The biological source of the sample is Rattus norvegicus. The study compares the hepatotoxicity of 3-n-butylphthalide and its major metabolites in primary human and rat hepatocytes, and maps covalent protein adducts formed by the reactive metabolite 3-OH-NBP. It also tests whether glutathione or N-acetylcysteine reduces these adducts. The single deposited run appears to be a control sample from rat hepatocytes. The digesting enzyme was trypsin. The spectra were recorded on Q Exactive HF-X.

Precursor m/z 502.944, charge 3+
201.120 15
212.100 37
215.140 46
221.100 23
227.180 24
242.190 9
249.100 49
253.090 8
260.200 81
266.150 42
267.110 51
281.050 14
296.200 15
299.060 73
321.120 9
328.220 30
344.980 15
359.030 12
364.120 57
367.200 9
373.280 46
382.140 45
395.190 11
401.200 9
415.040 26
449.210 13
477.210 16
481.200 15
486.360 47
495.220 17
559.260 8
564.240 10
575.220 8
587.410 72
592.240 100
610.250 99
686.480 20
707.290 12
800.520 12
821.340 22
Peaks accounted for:
260.200 y2+
373.280 y3+
486.360 y4+
587.410 y5+
686.480 y6+
800.520 y7+
267.110 b2+
382.140 b3+
495.220 b4+
610.250 b5+
707.290 b6+
821.340 b7+
249.100 b2-H2O+
364.120 b3-H2O+
477.210 b4-H2O+
592.240 b5-H2O+
559.260 b10-NH3++
215.140 internal TI
328.220 internal TII
481.200 internal HDLD
Candidate: EHDLDPNVTIILK (secure, 99%)
Modified residues: none
Chemical formula: C67H111N17O22
Intensity explained: 69%
Bonds covered: 10 of 12
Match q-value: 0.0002
Neutral mass: 1505.810 Da
Specificity: one end was not made by the enzyme
Residues whose order the peaks leave open: E1-H2, L12-K13